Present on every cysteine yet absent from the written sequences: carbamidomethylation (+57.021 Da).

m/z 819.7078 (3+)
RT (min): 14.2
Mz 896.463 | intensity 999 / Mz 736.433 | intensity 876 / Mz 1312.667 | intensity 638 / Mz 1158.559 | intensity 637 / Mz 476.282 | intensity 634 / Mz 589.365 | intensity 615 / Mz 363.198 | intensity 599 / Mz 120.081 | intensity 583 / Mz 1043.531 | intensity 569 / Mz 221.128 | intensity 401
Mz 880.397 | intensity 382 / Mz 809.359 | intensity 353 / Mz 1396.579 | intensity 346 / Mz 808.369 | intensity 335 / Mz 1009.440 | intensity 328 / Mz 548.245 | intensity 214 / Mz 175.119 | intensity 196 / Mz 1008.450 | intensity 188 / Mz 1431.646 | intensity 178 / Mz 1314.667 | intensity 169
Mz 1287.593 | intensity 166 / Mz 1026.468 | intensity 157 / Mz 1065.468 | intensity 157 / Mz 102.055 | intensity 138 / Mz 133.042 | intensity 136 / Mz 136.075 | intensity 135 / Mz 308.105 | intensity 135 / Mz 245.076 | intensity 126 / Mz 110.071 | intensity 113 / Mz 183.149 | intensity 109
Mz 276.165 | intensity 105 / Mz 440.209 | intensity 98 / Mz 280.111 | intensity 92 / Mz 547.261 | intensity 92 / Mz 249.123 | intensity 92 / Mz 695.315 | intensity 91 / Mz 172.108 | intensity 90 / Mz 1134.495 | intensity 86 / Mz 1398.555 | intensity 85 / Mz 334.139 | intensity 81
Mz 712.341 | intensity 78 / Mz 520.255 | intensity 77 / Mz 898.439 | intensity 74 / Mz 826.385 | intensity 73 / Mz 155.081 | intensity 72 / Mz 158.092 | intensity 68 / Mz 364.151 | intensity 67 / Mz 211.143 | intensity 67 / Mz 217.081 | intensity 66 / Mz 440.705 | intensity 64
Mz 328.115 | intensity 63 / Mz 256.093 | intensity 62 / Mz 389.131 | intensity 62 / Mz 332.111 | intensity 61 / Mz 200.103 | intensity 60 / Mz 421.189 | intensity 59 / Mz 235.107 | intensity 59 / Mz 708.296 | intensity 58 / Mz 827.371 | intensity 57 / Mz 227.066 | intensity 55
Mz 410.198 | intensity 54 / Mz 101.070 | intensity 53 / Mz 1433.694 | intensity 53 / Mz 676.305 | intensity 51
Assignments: y1 (175.119); y2 (276.165); y3 (363.198); y4 (476.282); y5 (589.365); y6 (736.433); y7 (896.463); y8 (1043.531); y9 (1158.559); y10 (1287.593); y12 (1431.646); b2 (200.103); b6 (712.341); b7 (826.385); b9 (1026.468); y1-NH3 (158.092); b4-H2O (410.198); b5-H2O (547.261); b5-NH3 (548.245); b6-NH3 (695.315); b7-H2O (808.369); b7-NH3 (809.359); b8-NH3 (880.397); b8-H2O^2 (440.209); b8-NH3^2 (440.705); b9-H2O (1008.450); b9-NH3 (1009.440); b10-H2O (1065.468); b13-H2O (1396.579); a1 (101.070); a2 (172.108); internal SE (217.081); internal ED-H2O (227.066); internal ED (245.076); internal FC-CO (280.111); internal FC (308.105); internal SED (332.111); internal GSED (389.131); internal CFL (421.189); Imm-E (102.055); Imm-H (110.071); Imm-F (120.081); Imm-C(cam) (133.042)
Peptide call: QALDHFNAEGSEDFCFLLSTR
Assignment confidence: 99%
PTMs: only the fixed ones
Chemical formula: C107H157N29O36S
Calculated mass: 2456.1067 Da
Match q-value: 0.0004
Neutral mass: 2456.102 Da
Order taken from the database: Q1-A2, L3-F6, A8-E9, G10-S11

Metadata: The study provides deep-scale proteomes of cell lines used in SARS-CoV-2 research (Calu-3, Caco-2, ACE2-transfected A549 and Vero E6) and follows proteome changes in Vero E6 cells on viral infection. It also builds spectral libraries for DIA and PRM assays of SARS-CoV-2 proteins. Digestion was done with trypsin. Instrument for these spectra: Orbitrap Fusion Lumos.